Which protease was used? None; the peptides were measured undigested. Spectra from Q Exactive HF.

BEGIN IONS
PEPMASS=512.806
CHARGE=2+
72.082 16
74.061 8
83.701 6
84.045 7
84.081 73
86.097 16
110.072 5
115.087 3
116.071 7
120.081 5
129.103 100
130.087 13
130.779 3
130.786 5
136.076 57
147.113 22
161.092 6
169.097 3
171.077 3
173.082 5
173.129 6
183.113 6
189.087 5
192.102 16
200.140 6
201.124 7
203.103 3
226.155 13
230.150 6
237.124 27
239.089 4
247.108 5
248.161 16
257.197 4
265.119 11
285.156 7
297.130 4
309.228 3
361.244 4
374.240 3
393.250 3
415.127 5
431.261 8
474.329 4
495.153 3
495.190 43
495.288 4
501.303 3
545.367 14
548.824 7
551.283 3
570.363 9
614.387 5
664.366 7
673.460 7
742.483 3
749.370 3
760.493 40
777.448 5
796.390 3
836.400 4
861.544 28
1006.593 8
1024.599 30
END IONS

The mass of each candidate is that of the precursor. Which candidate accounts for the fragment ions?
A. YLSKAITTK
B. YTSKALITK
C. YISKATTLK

B, peptide YTSKALITK. b and y ions matched to peaks: 4 for A, 12 for B and 4 for C.

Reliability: 99%
Peak assignments: 74.06 = imm. T; 84.08 = imm. K-NH3; 86.10 = imm. L/I; 129.10 = y1-H2O; 130.09 = y1-NH3; 136.08 = imm. Y; 147.11 = y1; 230.15 = y2-H2O; 237.12 = a2; 247.11 = b2-H2O; 248.16 = y2; 265.12 = b2; 361.24 = y3; 474.33 = y4; 545.37 = y5; 551.28 = b5; 664.37 = b6; 673.46 = y6; 742.48 = y7-H2O; 760.49 = y7; 777.45 = b7; 861.54 = y8; 1024.60 = precursor